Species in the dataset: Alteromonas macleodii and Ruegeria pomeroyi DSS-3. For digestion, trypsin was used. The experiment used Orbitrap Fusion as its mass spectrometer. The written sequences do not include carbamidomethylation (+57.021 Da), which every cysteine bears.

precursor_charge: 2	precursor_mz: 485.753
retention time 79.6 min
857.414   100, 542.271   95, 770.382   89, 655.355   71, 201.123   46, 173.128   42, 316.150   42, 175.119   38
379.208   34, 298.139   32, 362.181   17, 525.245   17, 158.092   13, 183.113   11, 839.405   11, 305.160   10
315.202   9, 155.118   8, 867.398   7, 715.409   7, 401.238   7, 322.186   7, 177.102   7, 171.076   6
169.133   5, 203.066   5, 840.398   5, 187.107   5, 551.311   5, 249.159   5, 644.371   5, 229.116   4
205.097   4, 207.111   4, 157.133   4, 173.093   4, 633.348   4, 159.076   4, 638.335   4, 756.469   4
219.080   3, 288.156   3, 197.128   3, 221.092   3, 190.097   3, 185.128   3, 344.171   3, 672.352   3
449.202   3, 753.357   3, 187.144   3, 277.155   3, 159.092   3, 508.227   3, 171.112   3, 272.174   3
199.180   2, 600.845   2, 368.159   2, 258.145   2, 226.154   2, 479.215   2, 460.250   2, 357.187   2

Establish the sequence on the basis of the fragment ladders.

The 2+ precursor ion, m/z 485.753, has neutral mass 969.491 Da.

Reading from the C-terminal end, the y series starts at water plus a proton (19.018):
y1 175.119: +156.101 = R
y2 322.186: +147.067 = F
y3 379.208: +57.022 = G
y4 542.271: +163.063 = Y
y5 655.355: +113.084 = L/I
y6 770.382: +115.027 = D
y7 857.414: +87.032 = S
Going from the last y ion to the whole peptide (MH+): 113.08 = L/I

From a start of one proton (1.007), the b ions read from the N-terminal end:
b2 201.123: +200.116 = a gap (could be L/I + S, or T + V, in either order)
b3 316.150: +115.027 = D

This spectrum was matched to LSDIYGFR, which has a computed mass of 969.492 Da. These steps cannot tell L from I.

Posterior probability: 99%
Labelled peaks: y1-17 (158.092), a2 (173.128), y1 (175.119), internal GF-28 (177.102), b2-18 (183.113), b2 (201.123), internal SD (203.066), internal GF (205.097), internal YG (221.092), internal DI (229.116), internal IY-28 (249.159), internal IY (277.155), a3 (288.156), b3-18 (298.139), y2-17 (305.160), b3 (316.150), y2 (322.186), y3-17 (362.181), internal YGF (368.159), y3 (379.208), internal DIYG (449.202), internal SDIY (479.215), y4-17 (525.245), y4 (542.271), y5-17 (638.335), y5 (655.355), y6-17 (753.357), y6 (770.382), y7-18 (839.405), y7 (857.414)